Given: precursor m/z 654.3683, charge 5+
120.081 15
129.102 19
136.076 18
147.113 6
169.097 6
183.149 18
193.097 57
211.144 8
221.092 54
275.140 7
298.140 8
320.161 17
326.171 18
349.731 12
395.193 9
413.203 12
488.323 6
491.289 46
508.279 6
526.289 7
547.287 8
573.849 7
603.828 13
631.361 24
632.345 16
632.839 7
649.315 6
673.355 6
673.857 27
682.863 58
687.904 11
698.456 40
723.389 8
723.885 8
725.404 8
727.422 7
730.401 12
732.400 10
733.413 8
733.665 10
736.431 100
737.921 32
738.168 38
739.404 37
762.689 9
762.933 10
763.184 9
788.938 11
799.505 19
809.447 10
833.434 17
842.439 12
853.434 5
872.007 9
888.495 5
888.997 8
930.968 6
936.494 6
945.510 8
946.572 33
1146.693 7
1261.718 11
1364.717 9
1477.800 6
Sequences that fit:
1) GYVPAEENKKPGAAIGTIPIDSIFTPIKNVK (confidence 90%)
Modified residues: none
Elemental formula: C150H243N37O44
Calculated monoisotopic mass: 3266.7915 Da
Intensity explained: 59%
Bond coverage: 13 of 30
Protein match: DNA-directed RNA polymerase subunit alpha (rpoA, F0RF18)
Neutral mass: 3266.805 Da
Order taken from the database: G1-Y2, P4-I15, G16-T17, S22-I23, P26-I27, K28-V30
Fragment assignments:
120.081 15 immonium F
129.102 19 y1-H2O
136.076 18 immonium Y
147.113 6 y1
169.097 6 internal PA
183.149 18 internal IP-CO
193.097 57 a2
211.144 8 internal IP
221.092 54 b2
275.140 7 n/a
298.140 8 internal PAE
320.161 17 b3
326.171 18 internal PID
349.731 12 y6^2
395.193 9 n/a
413.203 12 internal PIDS
488.323 6 y4
491.289 46 y13^3
508.279 6 n/a
526.289 7 internal PIDSI
547.287 8 n/a
573.849 7 y10^2
603.828 13 n/a
631.361 24 y11^2
632.345 16 n/a
632.839 7 n/a
649.315 6 n/a
673.355 6 internal PIDSIF
673.857 27 n/a
682.863 58 n/a
687.904 11 y12^2
698.456 40 y6
723.389 8 n/a
723.885 8 n/a
725.404 8 n/a
727.422 7 y13-H2O^2
730.401 12 n/a
732.400 10 n/a
733.413 8 n/a
733.665 10 n/a
736.431 100 y13^2
737.921 32 n/a
738.168 38 n/a
739.404 37 n/a
762.689 9 n/a
762.933 10 n/a
763.184 9 n/a
788.938 11 n/a
799.505 19 y7
809.447 10 n/a
833.434 17 b17-H2O^2
842.439 12 b17^2
853.434 5 n/a
872.007 9 y16^2
888.495 5 n/a
888.997 8 n/a
930.968 6 n/a
936.494 6 n/a
945.510 8 n/a
946.572 33 y8
1146.693 7 y10
1261.718 11 y11
1364.717 9 n/a
1477.800 6 n/a

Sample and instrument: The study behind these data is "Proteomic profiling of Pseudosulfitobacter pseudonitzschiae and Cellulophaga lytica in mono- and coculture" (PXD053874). Species listed for the study: Cellulophaga lytica and Pseudosulfitobacter pseudonitzschiae. Digestion of the proteins employed trypsin. Fragment spectra were generated by HCD and measured on Orbitrap Exploris 480.